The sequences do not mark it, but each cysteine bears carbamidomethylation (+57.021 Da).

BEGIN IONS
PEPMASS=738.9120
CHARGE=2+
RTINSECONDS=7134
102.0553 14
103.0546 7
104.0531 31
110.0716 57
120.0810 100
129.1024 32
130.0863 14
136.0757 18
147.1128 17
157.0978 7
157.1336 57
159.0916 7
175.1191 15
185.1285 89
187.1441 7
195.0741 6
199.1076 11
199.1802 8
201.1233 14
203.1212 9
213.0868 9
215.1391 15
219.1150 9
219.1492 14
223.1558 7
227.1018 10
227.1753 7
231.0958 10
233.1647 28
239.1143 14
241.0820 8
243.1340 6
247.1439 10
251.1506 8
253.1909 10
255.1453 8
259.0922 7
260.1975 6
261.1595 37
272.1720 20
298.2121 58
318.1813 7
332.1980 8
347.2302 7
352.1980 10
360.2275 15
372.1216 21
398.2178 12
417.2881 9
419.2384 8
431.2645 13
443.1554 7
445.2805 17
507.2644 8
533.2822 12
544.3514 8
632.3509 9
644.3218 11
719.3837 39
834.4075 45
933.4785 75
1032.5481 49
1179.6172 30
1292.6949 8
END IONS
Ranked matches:
1. AILFVVDSVNFPR	very high
Modified residues: none
Chemical formula: C70H109N17O18
Calculated mass: 1475.8136 Da
Mass error: -2.8 ppm
Intensity explained: 62%
Bond coverage: 11 of 12
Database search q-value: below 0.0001
Protein match: ADP-ribosylation factor-related protein 1 (NEMVEDRAFT_v1g79420, A7REZ8)
Position in protein: 133-145
Precursor neutral mass: 1475.809 Da
Residues whose order the peaks leave open: A1-I2
Fragment annotation: 120.0810: imm F, 157.1336: a2+, 175.1191: y1+, 185.1285: b2+, 199.1802: internal IL-CO, 219.1492: internal FV-CO, 227.1753: internal IL, 233.1647: internal LF-CO, 247.1439: internal FV, 255.1453: y2-NH3+, 261.1595: internal LF, 272.1720: y2+, 298.2121: b3+, 360.2275: internal LFV, 417.2881: a4+, 419.2384: y3+, 445.2805: b4+, 533.2822: y4+, 544.3514: b5+, 632.3509: y5+, 719.3837: y6+, 834.4075: y7+, 933.4785: y8+, 1032.5481: y9+, 1179.6172: y10+, 1292.6949: y11+

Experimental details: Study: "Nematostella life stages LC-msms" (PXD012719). Origin (species): Nematostella vectensis. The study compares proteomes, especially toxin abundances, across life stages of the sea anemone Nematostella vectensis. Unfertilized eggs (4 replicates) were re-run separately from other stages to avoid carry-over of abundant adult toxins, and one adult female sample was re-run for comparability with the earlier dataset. The sample was digested using trypsin. Instrument used: Q Exactive. Fragmentation used: HCD.